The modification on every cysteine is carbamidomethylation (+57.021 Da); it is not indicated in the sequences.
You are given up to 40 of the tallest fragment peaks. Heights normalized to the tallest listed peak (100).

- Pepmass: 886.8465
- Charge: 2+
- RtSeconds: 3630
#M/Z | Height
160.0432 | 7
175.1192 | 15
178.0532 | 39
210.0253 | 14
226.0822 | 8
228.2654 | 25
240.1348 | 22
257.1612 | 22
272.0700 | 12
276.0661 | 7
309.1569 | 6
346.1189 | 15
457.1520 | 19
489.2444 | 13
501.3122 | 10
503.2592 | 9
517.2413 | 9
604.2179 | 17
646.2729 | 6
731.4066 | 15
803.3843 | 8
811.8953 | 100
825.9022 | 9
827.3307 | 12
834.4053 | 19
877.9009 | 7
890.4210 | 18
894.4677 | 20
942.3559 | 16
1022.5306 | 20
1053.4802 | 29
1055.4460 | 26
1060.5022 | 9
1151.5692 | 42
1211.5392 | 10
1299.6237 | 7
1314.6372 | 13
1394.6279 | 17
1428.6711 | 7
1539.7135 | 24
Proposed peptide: DCNGDGVIDCDDYVR, 0.90
Calculated mass: 1771.6778 Da
Share of listed intensity explained: 15%
Bonds covered: 6 of 14
Fragment ions: [(175.12, "y1"), (827.33, "y6"), (942.36, "y7"), (1055.45, "y8"), (1211.54, "y10"), (276.07, "b2"), (257.16, "y2-NH3")]
Likely also present: QCGQFVYGGCLGNANK [z=2] - b3 346.12, y5 503.26, y9 890.42, y10 1053.48, y12 1299.62

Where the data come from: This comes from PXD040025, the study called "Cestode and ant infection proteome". Material from Temnothorax nylanderi was analysed. Proteins were subjected to digestion with trypsin. Data were collected with HCD fragmentation on Q Exactive HF.